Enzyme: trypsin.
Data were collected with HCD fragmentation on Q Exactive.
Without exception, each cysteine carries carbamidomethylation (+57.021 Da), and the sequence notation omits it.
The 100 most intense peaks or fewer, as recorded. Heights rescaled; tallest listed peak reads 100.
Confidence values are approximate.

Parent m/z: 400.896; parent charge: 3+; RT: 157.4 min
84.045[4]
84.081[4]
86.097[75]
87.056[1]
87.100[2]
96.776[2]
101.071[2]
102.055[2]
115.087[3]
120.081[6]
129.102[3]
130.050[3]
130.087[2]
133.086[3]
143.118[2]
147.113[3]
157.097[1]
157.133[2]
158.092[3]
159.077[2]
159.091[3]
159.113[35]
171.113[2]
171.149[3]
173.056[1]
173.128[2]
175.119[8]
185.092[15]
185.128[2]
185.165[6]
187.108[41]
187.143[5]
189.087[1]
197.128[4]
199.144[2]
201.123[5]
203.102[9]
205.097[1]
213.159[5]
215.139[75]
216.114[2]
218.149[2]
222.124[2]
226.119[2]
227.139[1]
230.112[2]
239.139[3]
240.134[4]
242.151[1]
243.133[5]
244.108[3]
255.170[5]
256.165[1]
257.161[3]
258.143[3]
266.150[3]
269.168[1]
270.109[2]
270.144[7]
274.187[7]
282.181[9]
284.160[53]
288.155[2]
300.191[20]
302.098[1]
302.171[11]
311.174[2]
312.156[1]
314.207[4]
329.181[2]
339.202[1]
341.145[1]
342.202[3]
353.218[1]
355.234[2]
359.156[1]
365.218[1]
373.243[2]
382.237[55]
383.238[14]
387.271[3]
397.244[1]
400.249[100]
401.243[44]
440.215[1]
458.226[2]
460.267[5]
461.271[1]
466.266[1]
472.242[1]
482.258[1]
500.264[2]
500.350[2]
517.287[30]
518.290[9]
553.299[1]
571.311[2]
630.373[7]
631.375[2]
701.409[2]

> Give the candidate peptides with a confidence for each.
VLESAALGWVR [0.99]

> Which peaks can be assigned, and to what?
imm(L/I) 86.097, y4 517.287, y4 isotope 518.290, y1 175.119, y2 274.187, y5 630.373, a2 185.165, y3 460.267, b2 213.159, a3 314.207, imm(E-H2O) 84.045, y2-NH3 257.161, imm(W) 159.091, y1-NH3 158.092, b3 342.202, int SAA 230.112, imm(L/I) isotope 87.100, y3-NH3^2+ 222.124, imm(E) 102.055, y6 701.409, y5 isotope 631.375, b6 571.311, int ESAA 359.156, b5-H2O 482.258, int AAL 256.165, b6-H2O 553.299, y3 isotope 461.271, int ALG 242.151

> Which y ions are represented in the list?
y1, y2, y3, y4, y5 and y6.

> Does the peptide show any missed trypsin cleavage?
No missed sites.